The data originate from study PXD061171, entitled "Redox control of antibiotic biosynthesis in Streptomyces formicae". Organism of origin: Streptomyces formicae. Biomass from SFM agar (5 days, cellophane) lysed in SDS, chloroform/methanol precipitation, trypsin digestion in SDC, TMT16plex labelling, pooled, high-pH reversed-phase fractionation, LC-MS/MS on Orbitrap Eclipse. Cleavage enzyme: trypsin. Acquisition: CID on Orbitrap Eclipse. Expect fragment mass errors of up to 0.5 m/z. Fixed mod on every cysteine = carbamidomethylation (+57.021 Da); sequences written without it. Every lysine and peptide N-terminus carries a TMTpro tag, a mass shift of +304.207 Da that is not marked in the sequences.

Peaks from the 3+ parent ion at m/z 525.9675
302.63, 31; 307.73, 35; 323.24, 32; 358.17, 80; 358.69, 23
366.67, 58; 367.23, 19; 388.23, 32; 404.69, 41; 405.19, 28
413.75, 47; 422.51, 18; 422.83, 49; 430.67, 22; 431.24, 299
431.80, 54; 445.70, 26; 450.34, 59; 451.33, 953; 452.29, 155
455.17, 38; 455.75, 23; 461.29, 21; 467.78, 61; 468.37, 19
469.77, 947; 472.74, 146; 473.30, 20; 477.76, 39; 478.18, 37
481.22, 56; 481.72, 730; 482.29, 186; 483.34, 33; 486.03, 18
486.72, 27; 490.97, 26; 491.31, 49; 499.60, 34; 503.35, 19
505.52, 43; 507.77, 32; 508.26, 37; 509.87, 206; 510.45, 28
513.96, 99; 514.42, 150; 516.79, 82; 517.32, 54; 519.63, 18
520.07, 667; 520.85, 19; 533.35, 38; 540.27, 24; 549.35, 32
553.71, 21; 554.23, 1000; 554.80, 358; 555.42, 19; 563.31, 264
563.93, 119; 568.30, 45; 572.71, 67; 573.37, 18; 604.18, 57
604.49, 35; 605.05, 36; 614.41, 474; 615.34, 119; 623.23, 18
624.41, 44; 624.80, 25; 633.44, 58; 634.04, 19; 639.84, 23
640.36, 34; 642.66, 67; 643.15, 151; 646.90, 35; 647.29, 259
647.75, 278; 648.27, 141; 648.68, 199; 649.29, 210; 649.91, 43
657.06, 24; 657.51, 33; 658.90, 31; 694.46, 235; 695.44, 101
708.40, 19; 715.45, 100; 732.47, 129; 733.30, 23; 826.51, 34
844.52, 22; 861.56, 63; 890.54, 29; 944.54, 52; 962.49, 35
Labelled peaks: 451.33: y1 +K, 614.41: y2 +Y, 715.45: y3 +T, 844.52: y4 +E, 533.35: b2 +DL, 604.49: b3 +A, 732.47: b4 +Q, 861.56: b5 +E, 431.24: b5++, 962.49: b6 +T, 481.72: b6++, 563.31: b7++ +Y, 472.74: b6-H2O++, 554.23: b7-H2O++, 520.07: precursor-H2O+++, 452.29: y1 isotope, 615.34: y2 isotope, 733.30: b4 isotope
Putative peptide: DLAQETYK
Match confidence: 99%
Modifications: only the fixed ones | Error: +0.4 ppm | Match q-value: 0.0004 | Order taken from the database: D1-L2